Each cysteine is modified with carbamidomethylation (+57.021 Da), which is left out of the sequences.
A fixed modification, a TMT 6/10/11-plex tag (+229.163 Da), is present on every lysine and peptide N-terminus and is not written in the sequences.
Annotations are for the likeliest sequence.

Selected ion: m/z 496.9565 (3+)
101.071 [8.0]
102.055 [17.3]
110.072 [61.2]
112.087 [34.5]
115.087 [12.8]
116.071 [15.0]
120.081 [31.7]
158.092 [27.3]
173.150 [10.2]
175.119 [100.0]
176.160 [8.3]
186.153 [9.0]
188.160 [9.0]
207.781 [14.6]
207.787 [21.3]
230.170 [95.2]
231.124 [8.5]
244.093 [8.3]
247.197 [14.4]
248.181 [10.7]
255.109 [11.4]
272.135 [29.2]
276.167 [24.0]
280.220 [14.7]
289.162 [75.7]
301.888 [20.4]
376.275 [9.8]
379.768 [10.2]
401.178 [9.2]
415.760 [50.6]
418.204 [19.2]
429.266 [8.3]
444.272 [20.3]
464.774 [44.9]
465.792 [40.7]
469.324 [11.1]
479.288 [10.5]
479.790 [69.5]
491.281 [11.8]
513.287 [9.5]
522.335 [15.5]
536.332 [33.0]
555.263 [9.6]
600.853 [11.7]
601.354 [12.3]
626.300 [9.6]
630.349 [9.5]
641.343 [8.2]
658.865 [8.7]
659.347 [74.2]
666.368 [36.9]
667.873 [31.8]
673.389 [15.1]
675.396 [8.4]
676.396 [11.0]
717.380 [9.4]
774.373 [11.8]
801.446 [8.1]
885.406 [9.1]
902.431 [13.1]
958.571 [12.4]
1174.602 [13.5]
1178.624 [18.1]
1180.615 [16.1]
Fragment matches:
101.07,imm Q
102.06,imm E
112.09,imm R-NH3
158.09,y1-NH3
175.12,y1
230.17,cleaved tag
244.09,int. QD
272.14,y2-NH3
289.16,y2
401.18,y3-NH3
415.76,b3^2
418.20,y3
444.27,b4^2
479.79,b5^2
491.28,precursor-NH3^3
536.33,b6^2
600.85,b7^2
601.35,b7^2+i
659.35,y6
774.37,y7
885.41,y8-NH3
902.43,y8
958.57,b5
Top hit: KQDGAIENR - 99%
Error: +1.0 ppm | Intensity explained: 53% | Cleavages seen: 8 of 8 | Protein: Plasma membrane calcium-transporting ATPase 1 (Atp2b1, G5E829) | Location: 312-320 | Taxon: Mus musculus | Order taken from the database: none

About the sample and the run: Organism of origin: Mus musculus. The protease used was trypsin. Which instrument and fragmentation? Q Exactive HF and HCD.